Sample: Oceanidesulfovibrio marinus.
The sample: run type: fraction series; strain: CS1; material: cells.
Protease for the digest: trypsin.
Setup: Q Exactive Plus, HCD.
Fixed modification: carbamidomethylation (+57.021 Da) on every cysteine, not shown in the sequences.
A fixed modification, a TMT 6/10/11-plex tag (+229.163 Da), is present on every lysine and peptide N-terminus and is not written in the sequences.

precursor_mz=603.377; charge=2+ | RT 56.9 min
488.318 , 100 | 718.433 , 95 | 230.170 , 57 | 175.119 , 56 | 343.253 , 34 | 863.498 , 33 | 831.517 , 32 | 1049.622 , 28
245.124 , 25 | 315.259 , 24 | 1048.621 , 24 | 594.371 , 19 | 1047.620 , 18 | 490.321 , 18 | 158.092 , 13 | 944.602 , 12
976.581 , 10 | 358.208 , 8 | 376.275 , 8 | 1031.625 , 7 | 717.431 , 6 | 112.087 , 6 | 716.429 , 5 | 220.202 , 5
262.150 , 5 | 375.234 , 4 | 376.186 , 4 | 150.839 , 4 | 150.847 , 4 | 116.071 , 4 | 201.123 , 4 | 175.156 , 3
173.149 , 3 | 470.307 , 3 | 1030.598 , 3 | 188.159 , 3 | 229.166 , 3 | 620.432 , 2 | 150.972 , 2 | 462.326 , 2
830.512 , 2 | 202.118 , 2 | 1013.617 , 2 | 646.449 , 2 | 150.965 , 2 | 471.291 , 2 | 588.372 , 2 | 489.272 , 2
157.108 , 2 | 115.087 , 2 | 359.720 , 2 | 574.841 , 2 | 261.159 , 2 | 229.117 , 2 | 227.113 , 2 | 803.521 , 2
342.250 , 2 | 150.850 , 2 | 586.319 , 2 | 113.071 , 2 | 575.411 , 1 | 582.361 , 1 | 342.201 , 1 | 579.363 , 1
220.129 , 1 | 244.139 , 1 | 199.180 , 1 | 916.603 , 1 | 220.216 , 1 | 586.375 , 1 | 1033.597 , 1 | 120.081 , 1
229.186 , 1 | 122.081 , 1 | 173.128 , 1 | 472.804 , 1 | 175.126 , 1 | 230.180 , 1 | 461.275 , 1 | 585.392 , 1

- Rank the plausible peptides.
  IFLDILSR
Match probability: 99%

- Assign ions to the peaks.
  112.087: R-NH3 immonium; 120.081: F immonium; 157.108: y1-H2O; 158.092: y1-NH3; 173.128: int(LS-CO); 175.119: y1; 201.123: int(LS); 229.117: int(LD); 230.170: whole tag; 244.139: y2-H2O; 245.124: y2-NH3; 261.159: int(FL); 262.150: y2; 315.259: a1; 342.201: int(LDI); 343.253: b1; 358.208: y3-NH3; 375.234: y3; 376.186: int(FLD); 462.326: a2; 470.307: y4-H2O; 471.291: y4-NH3; 488.318: y4; 489.272: int(FLDI); 490.321: b2; 575.411: a3; 585.392: b3-H2O; 586.319: y5-NH3; 594.371: precursor-H2O++; 716.429: y6; 718.433: b4; 803.521: a5; 831.517: b5; 863.498: y7; 916.603: a6; 944.602: b6; 1013.617: b7-H2O; 1031.625: b7